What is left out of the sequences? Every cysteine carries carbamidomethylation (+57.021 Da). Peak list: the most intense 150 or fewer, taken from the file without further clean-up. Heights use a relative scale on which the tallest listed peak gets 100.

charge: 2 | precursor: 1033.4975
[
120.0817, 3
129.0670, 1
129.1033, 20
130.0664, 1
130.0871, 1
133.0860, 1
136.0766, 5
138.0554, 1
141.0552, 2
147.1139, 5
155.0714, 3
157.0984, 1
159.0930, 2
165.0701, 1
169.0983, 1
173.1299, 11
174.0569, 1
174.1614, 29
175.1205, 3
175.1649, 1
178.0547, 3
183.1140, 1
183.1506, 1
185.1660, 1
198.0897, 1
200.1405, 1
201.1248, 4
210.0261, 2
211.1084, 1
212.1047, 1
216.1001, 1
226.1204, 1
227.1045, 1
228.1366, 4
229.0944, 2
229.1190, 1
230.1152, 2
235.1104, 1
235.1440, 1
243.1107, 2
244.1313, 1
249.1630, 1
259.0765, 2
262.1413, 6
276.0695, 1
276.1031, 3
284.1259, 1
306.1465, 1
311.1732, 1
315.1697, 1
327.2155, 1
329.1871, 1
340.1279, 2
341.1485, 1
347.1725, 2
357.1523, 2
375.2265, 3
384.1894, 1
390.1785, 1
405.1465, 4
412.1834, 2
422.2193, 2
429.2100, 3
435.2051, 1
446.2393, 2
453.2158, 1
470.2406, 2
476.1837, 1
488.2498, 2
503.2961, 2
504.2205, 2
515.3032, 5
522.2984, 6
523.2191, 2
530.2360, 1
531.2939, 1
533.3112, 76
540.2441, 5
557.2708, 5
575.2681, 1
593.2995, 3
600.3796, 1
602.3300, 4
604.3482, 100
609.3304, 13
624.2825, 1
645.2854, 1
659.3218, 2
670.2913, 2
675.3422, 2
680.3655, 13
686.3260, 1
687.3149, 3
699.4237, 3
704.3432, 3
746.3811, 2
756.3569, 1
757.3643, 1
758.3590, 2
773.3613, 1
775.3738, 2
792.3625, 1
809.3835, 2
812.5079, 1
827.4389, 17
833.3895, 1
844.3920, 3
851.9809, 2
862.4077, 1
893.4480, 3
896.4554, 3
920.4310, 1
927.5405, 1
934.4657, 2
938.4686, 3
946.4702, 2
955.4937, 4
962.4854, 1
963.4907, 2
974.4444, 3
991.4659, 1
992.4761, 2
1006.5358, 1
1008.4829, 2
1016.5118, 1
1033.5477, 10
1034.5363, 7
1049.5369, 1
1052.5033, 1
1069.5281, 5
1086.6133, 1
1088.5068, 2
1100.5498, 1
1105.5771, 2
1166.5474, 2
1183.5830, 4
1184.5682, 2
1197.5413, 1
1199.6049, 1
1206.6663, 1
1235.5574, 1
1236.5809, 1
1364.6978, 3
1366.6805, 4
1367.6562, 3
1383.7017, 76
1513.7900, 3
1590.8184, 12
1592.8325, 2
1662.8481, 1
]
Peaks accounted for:
  175.1205 y1
  503.2961 y4
  675.3422 y6
  746.3811 y7
  893.4480 y8
  1006.5358 y9
  1206.6663 y11
  1590.8184 y15
  276.1031 b2
  405.1465 b3
  476.1837 b4
  212.1047 b2-CH4SO
  259.0765 b2-NH3
  341.1485 b3-CH4SO
  412.1834 b4-CH4SO
  120.0817 imm. F
Proposed sequence: M[Oxidation]QEAPESATVIFAGDTNLR 0.90
Formula: C87H140N24O32S
Calculated monoisotopic mass: 2064.9786 Da
Bonds covered: 10 of 18
Source protein: Tyrosyl-DNA phosphodiesterase 2 (TDP2, O95551)
Measured neutral mass: 2064.980 Da

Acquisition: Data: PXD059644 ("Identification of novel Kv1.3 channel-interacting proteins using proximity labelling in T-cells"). Sampled organism(s): Homo sapiens. Proximity-labelling proteomics to find proteins interacting with the Kv1.3 potassium channel in Jurkat T cells. TurboID was fused to the N or C terminus of Kv1.3, or to a C-terminal fusion lacking the PDZ-binding motif, and stably expressed. Biotinylated proteins (streptavidin pull-down) and whole-cell proteomes were compared with untransduced control cells (n=3 per group). Sample details: strain: Jurkat clone E6-1; material: cells; medium: RPMI-1640 with 10% FBS. Cleaved with trypsin. Instrument | Q Exactive. The peak lists were processed by MaxQuant, which moves fragments of known charge to their 1+ m/z.